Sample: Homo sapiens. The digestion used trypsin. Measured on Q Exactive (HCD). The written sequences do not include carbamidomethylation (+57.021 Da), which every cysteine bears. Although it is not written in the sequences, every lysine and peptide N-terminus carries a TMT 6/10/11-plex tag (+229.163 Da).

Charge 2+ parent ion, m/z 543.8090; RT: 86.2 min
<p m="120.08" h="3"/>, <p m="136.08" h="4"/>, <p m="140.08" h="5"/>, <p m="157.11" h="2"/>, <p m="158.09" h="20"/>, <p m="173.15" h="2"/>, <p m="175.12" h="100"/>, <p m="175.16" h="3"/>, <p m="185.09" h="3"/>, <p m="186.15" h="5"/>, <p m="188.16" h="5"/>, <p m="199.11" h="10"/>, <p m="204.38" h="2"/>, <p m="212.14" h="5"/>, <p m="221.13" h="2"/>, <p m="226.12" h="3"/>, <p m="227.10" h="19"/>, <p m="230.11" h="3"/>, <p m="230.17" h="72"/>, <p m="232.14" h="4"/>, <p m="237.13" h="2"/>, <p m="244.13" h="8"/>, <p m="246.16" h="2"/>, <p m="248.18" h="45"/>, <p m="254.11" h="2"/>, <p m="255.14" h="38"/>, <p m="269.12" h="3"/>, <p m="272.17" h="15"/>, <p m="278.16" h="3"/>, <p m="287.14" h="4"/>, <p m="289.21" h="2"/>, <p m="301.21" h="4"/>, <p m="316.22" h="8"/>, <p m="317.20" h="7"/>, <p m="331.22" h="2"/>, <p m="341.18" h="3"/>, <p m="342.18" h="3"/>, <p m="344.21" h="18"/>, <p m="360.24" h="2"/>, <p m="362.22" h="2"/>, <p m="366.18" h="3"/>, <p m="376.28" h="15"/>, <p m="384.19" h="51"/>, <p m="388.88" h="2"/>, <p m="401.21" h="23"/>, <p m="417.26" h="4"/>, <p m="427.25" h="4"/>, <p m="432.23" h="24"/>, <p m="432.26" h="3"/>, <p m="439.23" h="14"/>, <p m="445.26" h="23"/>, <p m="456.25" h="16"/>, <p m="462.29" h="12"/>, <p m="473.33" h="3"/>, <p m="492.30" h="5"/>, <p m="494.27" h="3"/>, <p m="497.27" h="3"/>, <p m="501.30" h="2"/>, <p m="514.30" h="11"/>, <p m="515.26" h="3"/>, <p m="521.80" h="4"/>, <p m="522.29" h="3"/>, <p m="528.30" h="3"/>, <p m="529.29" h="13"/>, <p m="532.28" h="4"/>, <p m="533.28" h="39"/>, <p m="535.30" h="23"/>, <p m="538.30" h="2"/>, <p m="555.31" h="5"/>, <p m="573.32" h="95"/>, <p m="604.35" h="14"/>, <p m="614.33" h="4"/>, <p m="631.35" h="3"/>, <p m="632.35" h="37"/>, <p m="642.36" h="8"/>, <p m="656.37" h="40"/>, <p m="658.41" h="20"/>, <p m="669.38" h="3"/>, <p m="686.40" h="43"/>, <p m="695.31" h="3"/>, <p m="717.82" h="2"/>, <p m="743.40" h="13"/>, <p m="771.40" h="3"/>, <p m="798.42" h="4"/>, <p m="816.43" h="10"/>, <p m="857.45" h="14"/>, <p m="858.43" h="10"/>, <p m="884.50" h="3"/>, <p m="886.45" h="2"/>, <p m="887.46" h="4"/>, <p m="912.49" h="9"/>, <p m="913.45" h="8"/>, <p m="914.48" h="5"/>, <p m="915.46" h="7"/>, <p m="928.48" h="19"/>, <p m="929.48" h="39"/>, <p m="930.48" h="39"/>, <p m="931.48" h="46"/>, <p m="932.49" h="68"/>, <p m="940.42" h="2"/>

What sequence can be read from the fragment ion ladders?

The precursor ion at m/z 543.8090 carries charge 2+, so its neutral mass is 1085.603 Da.

Reading the y ions from the C-terminus, with water plus a proton (19.018) as the start:
y1 175.12: +156.10 = R
y3 401.21: +226.09 = a mass that would fit E + P
y4 514.30: +113.09 = L/I
y5 642.36: +128.06 = Q
y6 743.40: +101.04 = T
Whole peptide (MH+) minus the last y ion: 343.21 = N with the terminal +229.16

b series read N-terminus first; origin at a proton (1.007):
b1 344.21: +343.20 = N with the terminal +229.16
b2 445.26: +101.05 = T
b3 573.32: +128.06 = Q
b4 686.40: +113.08 = L/I
b6 912.49: +226.09 = a mass that would fit E + P
Remainder from the last b ion to MH+ minus water: 156.11 = R

These steps get as far as NTQL{226.09}R, leaving the gaps open. Leu and Ile weigh the same, so both are written L.

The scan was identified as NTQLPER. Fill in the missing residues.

PE accounts for the 226.09 gap (calc. 226.095).
Its calculated mass is 1085.603 Da, and the precursor gives 1085.603.

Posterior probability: 98%
Fragment annotation: 157.11 -> y1-H2O | 158.09 -> y1-NH3 | 175.12 -> y1 | 230.17 -> whole tag | 287.14 -> y2-NH3 | 316.22 -> a1 | 344.21 -> b1 | 384.19 -> y3-NH3 | 401.21 -> y3 | 417.26 -> a2 | 427.25 -> b2-H2O | 445.26 -> b2 | 497.27 -> y4-NH3 | 514.30 -> y4 | 535.30 -> prec-NH3²⁺ | 555.31 -> b3-H2O | 573.32 -> b3 | 642.36 -> y5 | 658.41 -> a4 | 669.38 -> b4-NH3 | 686.40 -> b4 | 743.40 -> y6 | 884.50 -> a6 | 912.49 -> b6